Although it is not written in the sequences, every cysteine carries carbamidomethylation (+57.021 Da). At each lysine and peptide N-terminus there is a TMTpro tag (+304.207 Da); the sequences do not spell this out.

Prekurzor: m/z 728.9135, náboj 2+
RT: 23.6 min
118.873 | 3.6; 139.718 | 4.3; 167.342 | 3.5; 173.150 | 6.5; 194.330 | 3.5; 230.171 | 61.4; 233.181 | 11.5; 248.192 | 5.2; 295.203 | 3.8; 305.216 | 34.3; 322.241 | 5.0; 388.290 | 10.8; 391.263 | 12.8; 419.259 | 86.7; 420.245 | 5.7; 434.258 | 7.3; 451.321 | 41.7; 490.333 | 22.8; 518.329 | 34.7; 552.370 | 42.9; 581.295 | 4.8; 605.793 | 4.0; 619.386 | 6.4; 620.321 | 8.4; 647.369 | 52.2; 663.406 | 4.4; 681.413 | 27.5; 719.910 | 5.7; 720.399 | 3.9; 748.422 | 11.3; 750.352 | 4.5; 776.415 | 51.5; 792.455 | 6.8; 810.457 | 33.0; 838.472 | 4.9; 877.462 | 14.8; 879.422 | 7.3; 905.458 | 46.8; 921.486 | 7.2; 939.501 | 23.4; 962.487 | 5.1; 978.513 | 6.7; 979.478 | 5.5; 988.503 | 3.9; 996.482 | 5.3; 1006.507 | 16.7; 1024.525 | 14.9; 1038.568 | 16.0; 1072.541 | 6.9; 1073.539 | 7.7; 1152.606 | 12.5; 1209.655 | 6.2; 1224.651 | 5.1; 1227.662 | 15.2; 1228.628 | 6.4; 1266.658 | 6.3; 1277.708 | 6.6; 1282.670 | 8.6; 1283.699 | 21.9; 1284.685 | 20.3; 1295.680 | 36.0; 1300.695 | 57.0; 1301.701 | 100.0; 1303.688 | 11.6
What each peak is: whole tag 305.216 | a1 391.263 | b1 419.259 | y1 451.321 | a2 490.333 | b2 518.329 | y2 552.370 | b3 647.369 | y3-18 663.406 | y3 681.413 | p-18^2 719.910 | p-17^2 720.399 | a4 748.422 | b4 776.415 | y4 810.457 | a5 877.462 | b5 905.458 | y5-18 921.486 | y5 939.501 | a6 978.513 | b6-18 988.503 | b6 1006.507 | y6 1038.568
Sequence: NVEEETK
Chance of being right: 99%
Mods: only the fixed ones | Elemental formula: C50[13C]14H107N11[15N]4O22 | Calculated monoisotopic mass: 1455.8066 Da | Mass error: +4.0 ppm | Backbone bonds with an ion: 6 of 6 | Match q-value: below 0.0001 | Residues whose order the peaks leave open: none

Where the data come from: The biological source of the sample is Mus musculus. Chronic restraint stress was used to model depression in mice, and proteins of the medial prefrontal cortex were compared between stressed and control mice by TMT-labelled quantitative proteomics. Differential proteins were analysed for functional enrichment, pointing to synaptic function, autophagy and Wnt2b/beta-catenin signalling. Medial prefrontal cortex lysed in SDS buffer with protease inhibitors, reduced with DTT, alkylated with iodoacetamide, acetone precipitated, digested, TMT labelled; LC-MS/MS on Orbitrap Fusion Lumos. Protease: trypsin. Spectra were acquired on Orbitrap Fusion Lumos.